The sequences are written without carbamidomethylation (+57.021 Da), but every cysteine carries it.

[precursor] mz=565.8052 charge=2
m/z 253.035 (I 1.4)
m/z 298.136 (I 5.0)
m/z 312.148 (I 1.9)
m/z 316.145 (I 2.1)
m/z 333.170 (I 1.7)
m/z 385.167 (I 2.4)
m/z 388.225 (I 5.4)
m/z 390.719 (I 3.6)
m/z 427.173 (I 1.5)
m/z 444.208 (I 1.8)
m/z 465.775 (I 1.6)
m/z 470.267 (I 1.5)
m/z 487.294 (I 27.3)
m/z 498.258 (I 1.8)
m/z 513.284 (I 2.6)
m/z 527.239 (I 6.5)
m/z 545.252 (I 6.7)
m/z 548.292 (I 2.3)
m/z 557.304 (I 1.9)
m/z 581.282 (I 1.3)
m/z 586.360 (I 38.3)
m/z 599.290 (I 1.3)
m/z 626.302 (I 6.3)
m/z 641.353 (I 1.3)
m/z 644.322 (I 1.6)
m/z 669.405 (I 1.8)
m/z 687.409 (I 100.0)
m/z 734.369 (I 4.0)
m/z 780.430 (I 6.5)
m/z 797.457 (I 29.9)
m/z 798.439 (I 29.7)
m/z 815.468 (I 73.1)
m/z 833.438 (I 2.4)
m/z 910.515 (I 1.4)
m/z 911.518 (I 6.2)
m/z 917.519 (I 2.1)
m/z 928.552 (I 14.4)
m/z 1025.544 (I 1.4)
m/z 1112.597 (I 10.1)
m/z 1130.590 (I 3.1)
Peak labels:
388.23 → y3 +NVR
487.29 → y4 +V
586.36 → y5 +V
687.41 → y6 +T
815.47 → y7 +Q
928.55 → y8 +L
316.15 → b3 +DSL
444.21 → b4 +Q
545.25 → b5 +T
644.32 → b6 +V
470.27 → y4-NH3
669.41 → y6-H2O
797.46 → y7-H2O
798.44 → y7-NH3
911.52 → y8-NH3
298.14 → b3-H2O
427.17 → b4-NH3
527.24 → b5-H2O
626.30 → b6-H2O
557.30 → precursor-NH3++
Best candidate: DSLQTVVNVR
Conf.: confident, 99%
Mods: none; Molecular formula: C47H83N15O17; Calculated monoisotopic mass: 1129.6091 Da; Mass error: -11.7 ppm; Matched intensity: 87%; Backbone bonds with an ion: 6 of 9; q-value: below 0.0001; Protein: Glucose-6-phosphate 1-epimerase (PDIGIT_LOCUS3579, A0A9W4U8V6); Position in protein: 165-174; Observed mass: 1129.596 Da; Stretches of unproven order: D1-S2, N8-R10

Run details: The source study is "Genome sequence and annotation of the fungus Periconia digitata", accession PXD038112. Organism: Periconia digitata. Sample conditions: strain: Y3 (CNCM I-4278); material: mycelium. enzyme=trypsin. Source instrument: timsTOF Pro.